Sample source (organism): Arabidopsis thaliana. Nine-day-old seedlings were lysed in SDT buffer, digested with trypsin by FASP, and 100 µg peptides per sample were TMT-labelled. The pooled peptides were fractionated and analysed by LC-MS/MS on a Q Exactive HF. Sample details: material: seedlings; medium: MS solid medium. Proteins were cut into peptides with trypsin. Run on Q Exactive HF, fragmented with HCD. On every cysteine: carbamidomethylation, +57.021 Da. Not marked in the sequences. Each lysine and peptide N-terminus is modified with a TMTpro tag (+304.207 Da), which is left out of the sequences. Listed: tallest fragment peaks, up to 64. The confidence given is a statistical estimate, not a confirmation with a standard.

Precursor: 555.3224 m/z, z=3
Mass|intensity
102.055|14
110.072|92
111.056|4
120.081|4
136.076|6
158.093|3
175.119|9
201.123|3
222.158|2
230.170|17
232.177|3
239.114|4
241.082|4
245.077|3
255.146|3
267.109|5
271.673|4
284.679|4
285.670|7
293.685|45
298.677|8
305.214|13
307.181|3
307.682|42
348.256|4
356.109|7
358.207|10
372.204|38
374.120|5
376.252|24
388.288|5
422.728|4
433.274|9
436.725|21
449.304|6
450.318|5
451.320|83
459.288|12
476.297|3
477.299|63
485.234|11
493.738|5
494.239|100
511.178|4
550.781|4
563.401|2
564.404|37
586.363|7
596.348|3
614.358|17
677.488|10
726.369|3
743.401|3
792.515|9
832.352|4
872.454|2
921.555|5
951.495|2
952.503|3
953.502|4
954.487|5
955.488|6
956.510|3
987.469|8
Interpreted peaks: 102.055 -> immonium E | 110.072 -> immonium H | 239.114 -> internal TH | 245.077 -> internal ED | 267.109 -> internal HE | 298.677 -> b3-H2O 2+ | 305.214 -> whole tag | 307.682 -> b3 2+ | 348.256 -> a1 | 356.109 -> internal EED-H2O | 372.204 -> b4 2+ | 374.120 -> internal EED | 376.252 -> b1 | 436.725 -> b5 2+ | 449.304 -> a2 | 451.320 -> y1 | 459.288 -> b2-H2O | 477.299 -> b2 | 485.234 -> b6-H2O 2+ | 494.239 -> b6 2+ | 511.178 -> internal HEED | 550.781 -> b7 2+ | 564.404 -> y2 | 586.363 -> a3 | 596.348 -> b3-H2O | 614.358 -> b3 | 677.488 -> y3 | 743.401 -> b4 | 792.515 -> y4 | 921.555 -> y5 | 987.469 -> b6
Leading candidate: ATHEEDLIK [almost certain]
Formula: C61[13C]14H124N14[15N]4O23
Monoisotopic mass: 1662.9438 Da
Precursor error: +1.0 ppm
Share of listed intensity explained: 77%
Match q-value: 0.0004
Observed mass: 1662.945 Da
Order not fixed by the main ion series: none